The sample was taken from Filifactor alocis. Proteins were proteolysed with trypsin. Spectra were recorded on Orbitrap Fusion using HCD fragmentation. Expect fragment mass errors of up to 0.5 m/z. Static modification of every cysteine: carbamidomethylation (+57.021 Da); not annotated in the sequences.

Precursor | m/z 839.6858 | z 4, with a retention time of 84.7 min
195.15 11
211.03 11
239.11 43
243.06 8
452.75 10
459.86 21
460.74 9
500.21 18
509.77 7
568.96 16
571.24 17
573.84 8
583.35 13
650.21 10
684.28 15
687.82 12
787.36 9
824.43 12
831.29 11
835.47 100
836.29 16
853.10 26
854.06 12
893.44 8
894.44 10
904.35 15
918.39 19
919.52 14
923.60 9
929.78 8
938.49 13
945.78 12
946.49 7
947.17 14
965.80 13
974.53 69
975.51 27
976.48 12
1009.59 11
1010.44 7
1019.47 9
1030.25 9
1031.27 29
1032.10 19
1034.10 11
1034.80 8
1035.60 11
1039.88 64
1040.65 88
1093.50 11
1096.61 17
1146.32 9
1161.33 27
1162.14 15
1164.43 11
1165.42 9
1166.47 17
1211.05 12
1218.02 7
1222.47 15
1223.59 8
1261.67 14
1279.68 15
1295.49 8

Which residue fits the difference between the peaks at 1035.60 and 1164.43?
The step is 128.83; glutamate (E) has residue mass 129.04 and matches it.

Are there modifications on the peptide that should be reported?
Nope.

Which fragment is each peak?
500.21	y4
571.24	y5
684.28	y6
459.86	y8++
1019.47	y9
1166.47	y10
1279.68	y11
853.10	y15++
946.49	y17++
974.53	y18++
650.21	y18+++
1031.27	y19++
1096.61	y20++
1161.33	y21++
1218.02	y22++
1039.88	y28+++
239.11	b2
1035.60	b9
1164.43	b10
1295.49	b11
904.35	b8-H2O
573.84	b10-H2O++
211.03	a2
918.39	y8 or b17++
1165.42	b10 isotope

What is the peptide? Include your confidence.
{"HTPEIEQSIEMIGGEPSKIIFTPHLAPMPR": 0.99}

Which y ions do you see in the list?
y4, y5, y6, y8, y9, y10, y11, y15, y17, y18, y19, y20, y21, y22 and y28.

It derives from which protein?
N-acetyl-gamma-glutamyl-phosphate reductase (argC, D6GTX7), residues 214 to 243.